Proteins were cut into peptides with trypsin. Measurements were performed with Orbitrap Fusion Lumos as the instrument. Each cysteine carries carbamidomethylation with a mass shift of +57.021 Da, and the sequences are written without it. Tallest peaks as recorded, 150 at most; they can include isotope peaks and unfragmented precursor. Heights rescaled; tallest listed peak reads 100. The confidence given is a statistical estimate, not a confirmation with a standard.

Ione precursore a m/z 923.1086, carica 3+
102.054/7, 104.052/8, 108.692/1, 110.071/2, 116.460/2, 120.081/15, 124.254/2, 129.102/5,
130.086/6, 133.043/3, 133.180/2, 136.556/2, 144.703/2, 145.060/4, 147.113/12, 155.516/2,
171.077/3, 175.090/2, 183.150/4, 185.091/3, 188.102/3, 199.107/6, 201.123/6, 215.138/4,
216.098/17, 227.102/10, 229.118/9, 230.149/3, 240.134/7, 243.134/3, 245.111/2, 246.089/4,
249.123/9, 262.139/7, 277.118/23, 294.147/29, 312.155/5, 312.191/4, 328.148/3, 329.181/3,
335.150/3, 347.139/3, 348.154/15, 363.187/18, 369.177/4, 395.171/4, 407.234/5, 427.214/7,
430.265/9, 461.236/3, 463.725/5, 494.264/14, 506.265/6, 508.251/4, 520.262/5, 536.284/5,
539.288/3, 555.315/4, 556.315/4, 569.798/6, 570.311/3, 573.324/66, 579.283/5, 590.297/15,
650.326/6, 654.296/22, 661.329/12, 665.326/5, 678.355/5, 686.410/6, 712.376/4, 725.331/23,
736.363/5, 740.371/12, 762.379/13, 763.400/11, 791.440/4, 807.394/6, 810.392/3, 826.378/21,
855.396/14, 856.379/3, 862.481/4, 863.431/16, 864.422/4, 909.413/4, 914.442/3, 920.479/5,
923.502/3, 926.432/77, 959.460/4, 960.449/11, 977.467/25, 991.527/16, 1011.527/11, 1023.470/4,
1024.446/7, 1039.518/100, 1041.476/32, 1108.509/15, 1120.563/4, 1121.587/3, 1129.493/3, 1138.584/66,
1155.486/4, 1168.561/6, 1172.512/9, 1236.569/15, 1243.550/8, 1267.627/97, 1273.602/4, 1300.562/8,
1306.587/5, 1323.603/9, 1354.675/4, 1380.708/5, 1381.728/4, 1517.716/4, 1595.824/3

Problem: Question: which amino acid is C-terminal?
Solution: Lysine [K].

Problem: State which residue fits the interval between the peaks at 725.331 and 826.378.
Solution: Gap 101.047: threonine (T), residue mass 101.048.

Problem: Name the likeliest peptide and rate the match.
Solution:
#1 FEALAAHDALVELSGAMNTTACSLM[Oxidation]K [99%]

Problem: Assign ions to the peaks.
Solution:
imm E 102.054
imm M 104.052
imm H 110.071
imm F 120.081
y1-H2O 129.102
y1-NH3 130.086
imm C(cam) 133.043
int. SG 145.060
y1 147.113
int. NT-CO 188.102
int. LS 201.123
int. EL-CO 215.138
int. NT 216.098
int. VE 229.118
y2-CH4SO 230.149
int. EL 243.134
int. MN 246.089
a2 249.123
b2 277.118
y2 294.147
int. LSGA 329.181
int. MNT 347.139
b3 348.154
y3 407.234
y4-CH4SO 430.265
b4 461.236
b9++ 463.725
y4 494.264
b10++ 520.262
b11++ 569.798
y5-CH4SO 590.297
y5 654.296
y6-CH4SO 661.329
a7 712.376
y6 725.331
b7 740.371
y7-CH4SO 762.379
y23+++ 807.394
y7 826.378
b8 855.396
y16-NH3++ 856.379
y8-CH4SO 863.431
y8-H2O 909.413
b9 926.432
y9-CH4SO 977.467
a10 1011.527
y9-H2O 1023.470
y9-NH3 1024.446
b10 1039.518
y9 1041.476
y10-CH4SO 1108.509
b11-H2O 1120.563
b11 1138.584
y10-NH3 1155.486
y10 1172.512
y12-CH4SO 1236.569
y11 1243.550
b12 1267.627
y12 1300.562
y13-CH4SO 1323.603
b13 1380.708
b16 1595.824